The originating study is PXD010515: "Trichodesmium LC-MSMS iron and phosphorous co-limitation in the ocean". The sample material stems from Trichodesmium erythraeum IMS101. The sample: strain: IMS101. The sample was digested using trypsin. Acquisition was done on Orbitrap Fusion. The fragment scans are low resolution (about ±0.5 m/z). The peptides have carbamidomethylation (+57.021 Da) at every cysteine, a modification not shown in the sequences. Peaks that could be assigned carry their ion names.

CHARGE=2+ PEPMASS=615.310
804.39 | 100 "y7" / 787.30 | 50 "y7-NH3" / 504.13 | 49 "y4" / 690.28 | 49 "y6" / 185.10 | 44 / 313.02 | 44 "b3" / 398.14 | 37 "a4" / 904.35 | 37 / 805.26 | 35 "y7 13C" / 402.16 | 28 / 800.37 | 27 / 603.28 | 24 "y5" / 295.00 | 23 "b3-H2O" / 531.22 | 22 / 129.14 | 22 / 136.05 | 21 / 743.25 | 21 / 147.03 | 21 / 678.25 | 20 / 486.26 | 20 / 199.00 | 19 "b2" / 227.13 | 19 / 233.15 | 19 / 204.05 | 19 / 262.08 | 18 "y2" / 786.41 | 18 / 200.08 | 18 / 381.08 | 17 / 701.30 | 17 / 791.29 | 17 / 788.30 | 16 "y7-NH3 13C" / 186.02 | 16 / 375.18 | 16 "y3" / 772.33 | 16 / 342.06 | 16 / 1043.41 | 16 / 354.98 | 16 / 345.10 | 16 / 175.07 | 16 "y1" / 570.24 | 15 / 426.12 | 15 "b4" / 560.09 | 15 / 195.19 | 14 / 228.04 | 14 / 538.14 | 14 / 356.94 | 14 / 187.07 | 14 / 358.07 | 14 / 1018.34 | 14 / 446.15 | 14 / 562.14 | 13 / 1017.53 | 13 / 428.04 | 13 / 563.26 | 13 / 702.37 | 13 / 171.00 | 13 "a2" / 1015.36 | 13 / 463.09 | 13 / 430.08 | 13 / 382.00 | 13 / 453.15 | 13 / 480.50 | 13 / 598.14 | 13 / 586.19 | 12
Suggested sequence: [-17.0265]-QSNINSVELSR
P(correct): 99%
Elemental formula: C50H84N16O20
Matched intensity: 39%
Backbone bonds with an ion: 9 of 10